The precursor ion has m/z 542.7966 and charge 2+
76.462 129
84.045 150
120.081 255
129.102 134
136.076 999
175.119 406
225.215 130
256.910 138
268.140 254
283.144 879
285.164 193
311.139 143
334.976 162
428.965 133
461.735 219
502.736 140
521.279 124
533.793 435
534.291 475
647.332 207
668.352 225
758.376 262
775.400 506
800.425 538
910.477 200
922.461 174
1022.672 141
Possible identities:
  QRPATNIER (confidence 0.90)
Modified residues: none; Elemental formula: C44H77N17O15; Monoisotopic mass: 1083.5785 Da; Share of listed intensity explained: 37%; Source protein: Spore germination protein (BATR1942_02960, A0ABM5LUP5); Position in protein: 43-51; Taxon: Bacillus atrophaeus; Precursor neutral mass: 1083.579 Da; Order taken from the database: Q1-R2, P3-N6, I7-E8
Peak annotations: immonium E-H2O 84.05, y1 175.12, b2-NH3 268.14, b2 285.16, precursor-H2O++ 533.79, precursor-NH3++ 534.29, b6 668.35, y7 800.43, b8 910.48

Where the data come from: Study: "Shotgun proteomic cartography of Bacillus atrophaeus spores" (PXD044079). The sample was taken from Bacillus atrophaeus ATCC 9372. Conditions of this sample: strain: ATCC 9372; material: spores; extract: SDS-PAGE single band, trypsin digest. Peptides were generated by digestion with trypsin. Spectra from Q Exactive HF.